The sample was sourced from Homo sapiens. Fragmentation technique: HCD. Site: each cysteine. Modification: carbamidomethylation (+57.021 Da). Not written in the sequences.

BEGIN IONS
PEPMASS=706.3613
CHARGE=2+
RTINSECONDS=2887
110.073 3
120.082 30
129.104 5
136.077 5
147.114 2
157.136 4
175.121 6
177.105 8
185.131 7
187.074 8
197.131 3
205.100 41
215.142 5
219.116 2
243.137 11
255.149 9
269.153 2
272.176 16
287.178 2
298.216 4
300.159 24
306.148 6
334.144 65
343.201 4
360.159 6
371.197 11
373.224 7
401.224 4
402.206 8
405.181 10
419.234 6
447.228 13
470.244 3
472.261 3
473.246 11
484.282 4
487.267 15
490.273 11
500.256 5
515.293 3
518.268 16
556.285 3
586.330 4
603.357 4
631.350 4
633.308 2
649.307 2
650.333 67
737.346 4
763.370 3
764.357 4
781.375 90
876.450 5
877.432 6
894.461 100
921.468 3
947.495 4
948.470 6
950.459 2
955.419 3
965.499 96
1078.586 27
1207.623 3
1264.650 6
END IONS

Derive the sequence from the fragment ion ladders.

Precursor m/z 706.3613 at 2+ works out to 1410.708 Da neutral mass.

Reading from the C-terminal end, the y series starts at water plus a proton (19.018):
y1 175.121: +156.103 = R
y2 272.176: +97.055 = P
y3 373.224: +101.048 = T
y4 487.267: +114.043 = N
y5 650.333: +163.066 = Y
y6 781.375: +131.042 = M
y7 894.461: +113.086 = L/I
y8 965.499: +71.038 = A
y9 1078.586: +113.087 = L/I
y10 1207.623: +129.037 = E
y11 1264.650: +57.027 = G
How far from the last y ion to MH+? 147.07 = F

b series, read from the N-terminus, starting from a proton (1.007):
b2 205.100: +204.093 = perhaps F + G (order unknown)
b3 334.144: +129.044 = E
b4 447.228: +113.084 = L/I
b5 518.268: +71.040 = A
b6 631.350: +113.082 = L/I

The matching sequence is FGELALMYNTPR, which has a calculated mass of 1410.697 Da. These steps cannot tell L from I.

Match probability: 99%
Peak labels: 175.121: y1, 272.176: y2, 373.224: y3, 487.267: y4, 650.333: y5, 781.375: y6, 894.461: y7, 965.499: y8, 1078.586: y9, 1207.623: y10, 1264.650: y11, 205.100: b2, 334.144: b3, 447.228: b4, 518.268: b5, 631.350: b6, 255.149: y2-17, 470.244: y4-17, 633.308: y5-17, 763.370: y6-18, 876.450: y7-18, 877.432: y7-17, 947.495: y8-18, 948.470: y8-17, 500.256: b5-18, 177.105: a2, 306.148: a3, 419.234: a4, 490.273: a5, 603.357: a6, 157.136: internal-LA-28, 185.131: internal-LA, 187.074: internal-GE, 215.142: internal-EL-28, 243.137: internal-EL, 298.216: internal-LAL, 300.159: internal-GEL, 371.197: internal-GELA, 120.082: immonium F, 136.077: immonium Y